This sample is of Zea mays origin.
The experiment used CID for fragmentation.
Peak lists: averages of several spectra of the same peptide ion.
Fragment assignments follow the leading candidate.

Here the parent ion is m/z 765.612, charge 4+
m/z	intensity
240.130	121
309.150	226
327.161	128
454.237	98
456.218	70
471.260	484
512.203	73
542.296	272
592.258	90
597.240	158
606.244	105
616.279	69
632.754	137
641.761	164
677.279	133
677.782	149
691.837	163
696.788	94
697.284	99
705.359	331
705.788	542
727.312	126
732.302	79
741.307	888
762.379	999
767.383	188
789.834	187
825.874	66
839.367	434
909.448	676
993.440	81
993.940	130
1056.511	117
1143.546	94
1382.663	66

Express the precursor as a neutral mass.
Subtract 1.00728 from the m/z and multiply the result by 4: 3058.419 Da.

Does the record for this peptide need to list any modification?
No modifications to list.

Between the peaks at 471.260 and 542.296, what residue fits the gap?
Difference 71.036, in line with alanine (A) (residue mass 71.037).

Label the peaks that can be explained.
{"y(5)": 471.260, "y(6)": 542.296, "y(7)": 705.359, "y(8)": 762.379, "y(9)": 909.448, "y(10)": 1056.511, "y(11)": 1143.546, "y(14)": 1382.663, "y(14) 2+": 691.837, "b(10) 2+": 512.203, "b(12) 2+": 606.244, "b(13) 2+": 641.761, "b(14) 2+": 677.279, "b(15) 2+": 705.788, "b(16) 2+": 741.307, "b(17) 2+": 789.834, "b(18) 2+": 839.367, "b(19) 3+": 592.258, "y(5)-NH3": 454.237, "b(13)-H2O 2+": 632.754, "b(15)-H2O 2+": 696.788, "b(16)-H2O 2+": 732.302, "b(22)-H2O 2+": 993.440, "int. PAA": 240.130, "int. PAAS": 327.161, "b(14) 2+ 13C": 677.782, "b(15)-H2O 2+ 13C": 697.284, "b(22)-H2O 2+ 13C": 993.940}

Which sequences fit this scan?
DTEGHGTHTSSTAAGAPVPAASFFGYAPGAAR (prob. 99%)

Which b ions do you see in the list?
b10, b12, b13, b14, b15, b16, b17, b18 and b19.

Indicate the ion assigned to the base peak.
The ion y(8) accounts for m/z 762.379: the last 8 residues (GYAPGAAR), charge 1+.

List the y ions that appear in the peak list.
y5, y6, y7, y8, y9, y10, y11 and y14.

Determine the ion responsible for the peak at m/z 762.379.
m/z 762.379 is due to y(8), that is, the last 8 residues (GYAPGAAR), charge 1+.